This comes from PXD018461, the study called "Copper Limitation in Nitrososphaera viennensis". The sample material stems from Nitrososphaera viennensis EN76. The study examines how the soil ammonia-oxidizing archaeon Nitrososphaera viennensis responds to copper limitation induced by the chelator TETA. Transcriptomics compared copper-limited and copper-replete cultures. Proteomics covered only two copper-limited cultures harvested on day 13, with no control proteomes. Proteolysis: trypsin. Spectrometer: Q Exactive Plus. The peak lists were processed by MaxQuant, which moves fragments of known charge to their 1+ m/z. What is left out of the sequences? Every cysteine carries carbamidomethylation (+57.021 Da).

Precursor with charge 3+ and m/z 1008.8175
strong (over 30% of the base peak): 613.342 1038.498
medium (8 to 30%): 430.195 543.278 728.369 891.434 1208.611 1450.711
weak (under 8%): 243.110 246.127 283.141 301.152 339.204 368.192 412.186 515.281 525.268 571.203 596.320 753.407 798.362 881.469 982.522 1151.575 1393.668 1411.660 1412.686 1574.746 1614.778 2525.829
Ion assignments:
243.110 → int(GGQ)
283.141 → b3-H2O
301.152 → b3
339.204 → int(PIQ)
412.186 → b4-H2O
430.195 → b4
515.281 → a5
525.268 → b5-H2O
543.278 → b5
596.320 → y6-NH3
613.342 → y6
728.369 → y7
753.407 → b7
881.469 → b8
891.434 → y8
982.522 → b9
1038.498 → y9
1151.575 → y10
1208.611 → y11
1393.668 → y13
1411.660 → b14
1450.711 → y14
1574.746 → b15
Proposed sequence: DGKEIPIQTEGGDAYGGQGLFYDPGGNLR (prob. 0.99)
PTMs: none
Theoretical neutral mass: 3023.4261 Da
Precursor mass error: +1.5 ppm
Share of listed intensity explained: 96%
Backbone bonds with an ion: 15 of 28
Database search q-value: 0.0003
Protein match: Uncharacterized protein (NVIE_028080, A0A060HKP0)
Protein positions: 90-118
Taxon: Nitrososphaera viennensis
Observed mass: 3023.431 Da